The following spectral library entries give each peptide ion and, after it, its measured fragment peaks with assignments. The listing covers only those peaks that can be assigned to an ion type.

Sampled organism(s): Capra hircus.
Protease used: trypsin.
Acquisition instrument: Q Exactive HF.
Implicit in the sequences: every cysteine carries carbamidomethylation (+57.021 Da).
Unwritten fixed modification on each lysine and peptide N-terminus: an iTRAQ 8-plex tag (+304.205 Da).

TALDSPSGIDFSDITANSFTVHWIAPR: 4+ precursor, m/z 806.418
110.072 : 62 <immonium H>
175.119 : 38 <y1+>
201.124 : 21 <internal TV>
229.117 : 21 <internal LD>
235.108 : 98 <internal FS>
255.148 : 22 <y2-NH3+>
263.104 : 35 <internal DF>
272.173 : 40 <y2+>
343.209 : 56 <y3+>
406.265 : 22 <b1+>
456.294 : 33 <y4+>
459.285 : 28 <b2-H2O+>
470.226 : 25 <internal PSGID>
477.295 : 51 <b2+>
508.269 : 23 <internal HWIA>
590.374 : 49 <b3+>
642.376 : 62 <y5+>
705.408 : 100 <b4+>
774.423 : 41 <b5-H2O+>
779.430 : 69 <y6+>
792.432 : 89 <b5+>
878.494 : 25 <y7+>
976.539 : 22 <b7+>
1033.541 : 66 <b8+>
1126.610 : 34 <y9+>
1213.640 : 27 <y10+>
1214.654 : 31 <y10+ M+1>
1398.751 : 32 <y12+>
1499.761 : 25 <y13+>
Confidence in the match: fairly confident

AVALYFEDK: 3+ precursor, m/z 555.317
102.055 : 7 <immonium E>
136.076 : 100 <immonium Y>
171.113 : 4 <internal VA>
305.208 : 8 <whole tag>
348.252 : 4 <a1+>
376.245 : 41 <b1+>
447.322 : 3 <a2+>
451.313 : 25 <y1+>
475.314 : 40 <b2+>
518.352 : 5 <a3+>
546.351 : 78 <b3+>
566.342 : 15 <y2+>
631.437 : 6 <a4+>
659.435 : 43 <b4+>
677.369 : 6 <y3-H2O+>
695.386 : 10 <y3+>
822.503 : 9 <b5+>
842.449 : 4 <y4+>
Confidence in the match: confident